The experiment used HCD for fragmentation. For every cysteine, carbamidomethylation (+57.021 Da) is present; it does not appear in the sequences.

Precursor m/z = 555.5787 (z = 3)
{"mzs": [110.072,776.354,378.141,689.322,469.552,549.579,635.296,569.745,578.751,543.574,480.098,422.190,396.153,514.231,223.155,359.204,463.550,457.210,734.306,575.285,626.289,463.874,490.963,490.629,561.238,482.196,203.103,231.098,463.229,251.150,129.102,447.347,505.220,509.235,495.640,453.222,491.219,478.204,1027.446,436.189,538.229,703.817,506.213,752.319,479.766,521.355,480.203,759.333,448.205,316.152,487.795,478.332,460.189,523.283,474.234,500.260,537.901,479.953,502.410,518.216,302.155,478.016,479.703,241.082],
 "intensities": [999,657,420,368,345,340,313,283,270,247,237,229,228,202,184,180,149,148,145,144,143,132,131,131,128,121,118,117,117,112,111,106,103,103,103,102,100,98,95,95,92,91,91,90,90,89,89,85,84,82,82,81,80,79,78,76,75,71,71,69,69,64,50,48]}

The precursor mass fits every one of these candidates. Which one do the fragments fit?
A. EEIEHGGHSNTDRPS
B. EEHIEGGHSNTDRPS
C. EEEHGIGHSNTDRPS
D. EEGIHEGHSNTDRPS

The answer is B. The counts of b and y ions that match are 11 for A, 15 for B, 9 for C and 9 for D.

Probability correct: 0.99
What each peak is: imm H 110.072, y2 203.103, int HI-CO 223.155, a2 231.098, b2-H2O 241.082, int HI 251.150, y3 359.204, b3-H2O 378.141, b3 396.153, b8-H2O^2 436.189, y8-H2O^2 448.205, y8^2 457.210, y13^3 469.552, y4 474.234, b9-H2O^2 479.703, b4-H2O 491.219, y10-H2O^2 505.220, b4 509.235, y10^2 514.231, precursor-H2O^3 549.579, y11-H2O^2 569.745, y5 575.285, y11^2 578.751, y12-H2O^2 626.289, y12^2 635.296, y6 689.322, y13^2 703.817, b7-H2O 734.306, b7 752.319, y7-NH3 759.333, y7 776.354, y10 1027.446